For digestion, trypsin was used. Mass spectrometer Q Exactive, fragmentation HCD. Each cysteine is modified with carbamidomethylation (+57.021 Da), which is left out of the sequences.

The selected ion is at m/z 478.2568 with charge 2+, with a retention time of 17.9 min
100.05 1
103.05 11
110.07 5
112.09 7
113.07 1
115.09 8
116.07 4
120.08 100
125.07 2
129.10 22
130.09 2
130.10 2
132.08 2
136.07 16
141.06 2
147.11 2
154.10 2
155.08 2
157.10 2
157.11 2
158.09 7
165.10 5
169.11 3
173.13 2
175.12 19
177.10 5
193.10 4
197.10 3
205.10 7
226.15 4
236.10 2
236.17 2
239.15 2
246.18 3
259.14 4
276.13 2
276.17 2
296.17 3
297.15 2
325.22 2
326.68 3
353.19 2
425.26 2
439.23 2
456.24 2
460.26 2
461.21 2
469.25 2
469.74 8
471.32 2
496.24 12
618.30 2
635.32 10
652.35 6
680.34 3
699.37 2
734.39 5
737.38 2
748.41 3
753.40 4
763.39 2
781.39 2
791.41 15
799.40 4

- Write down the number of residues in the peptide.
  8 residues.

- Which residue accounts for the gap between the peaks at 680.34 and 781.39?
  The gap is 101.05, which matches threonine (T), residue mass 101.05.

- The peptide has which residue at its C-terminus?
  R = arginine.

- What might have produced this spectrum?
  FGVRGYTR
ID confidence: near certain

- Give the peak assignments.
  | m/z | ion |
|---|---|
| 112.09 | immonium R-17 |
| 120.08 | immonium F |
| 129.10 | internal GV-28 |
| 136.07 | immonium Y |
| 157.10 | internal GV |
| 157.11 | y1-18 |
| 158.09 | y1-17 |
| 175.12 | y1 |
| 177.10 | a2 |
| 205.10 | b2 |
| 259.14 | y2-17 |
| 276.17 | y2 |
| 326.68 | y5^2 |
| 439.23 | y3 |
| 460.26 | b4 |
| 469.25 | precursor-18^2 |
| 469.74 | precursor-17^2 |
| 635.32 | y5-17 |
| 652.35 | y5 |
| 680.34 | b6 |
| 734.39 | y6-17 |
| 753.40 | a7 |
| 763.39 | b7-18 |
| 781.39 | b7 |
| 791.41 | y7-17 |

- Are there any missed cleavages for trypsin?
  The number of missed sites is 1: after R4.